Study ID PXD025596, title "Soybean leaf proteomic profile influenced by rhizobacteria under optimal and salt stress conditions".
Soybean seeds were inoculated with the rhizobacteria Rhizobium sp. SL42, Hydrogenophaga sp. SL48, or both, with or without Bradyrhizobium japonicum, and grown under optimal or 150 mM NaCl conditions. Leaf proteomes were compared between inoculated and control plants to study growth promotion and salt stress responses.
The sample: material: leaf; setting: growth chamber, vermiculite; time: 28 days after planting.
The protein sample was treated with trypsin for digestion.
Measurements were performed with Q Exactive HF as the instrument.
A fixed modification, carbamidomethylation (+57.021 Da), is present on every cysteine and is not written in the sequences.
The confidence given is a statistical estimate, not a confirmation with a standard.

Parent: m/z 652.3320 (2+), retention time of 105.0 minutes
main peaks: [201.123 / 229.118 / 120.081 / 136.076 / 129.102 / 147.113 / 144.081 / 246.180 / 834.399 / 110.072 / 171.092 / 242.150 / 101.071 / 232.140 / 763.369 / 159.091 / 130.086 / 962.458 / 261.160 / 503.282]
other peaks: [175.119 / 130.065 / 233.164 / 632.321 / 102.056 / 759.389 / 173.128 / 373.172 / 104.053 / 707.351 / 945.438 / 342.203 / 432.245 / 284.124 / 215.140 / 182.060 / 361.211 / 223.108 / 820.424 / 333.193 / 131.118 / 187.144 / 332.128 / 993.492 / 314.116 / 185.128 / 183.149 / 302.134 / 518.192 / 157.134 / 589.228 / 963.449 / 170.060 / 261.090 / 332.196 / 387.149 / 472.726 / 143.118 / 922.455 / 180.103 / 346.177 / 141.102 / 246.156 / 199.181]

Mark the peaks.
147.113 = y1, 246.180 = y2, 361.211 = y3, 432.245 = y4, 503.282 = y5, 632.321 = y6, 763.369 = y7, 834.399 = y8, 962.458 = y9, 229.118 = b2, 342.203 = b3, 129.102 = y1-H2O, 130.086 = y1-NH3, 945.438 = y9-NH3, 472.726 = y9-H2O^2+, 201.123 = a2, 314.116 = int. AME-H2O, 332.128 = int. AME, 387.149 = int. EAAD, 101.071 = imm(Q), 102.056 = imm(E), 104.053 = imm(M)

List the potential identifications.
DLIQAMEAADVK [high]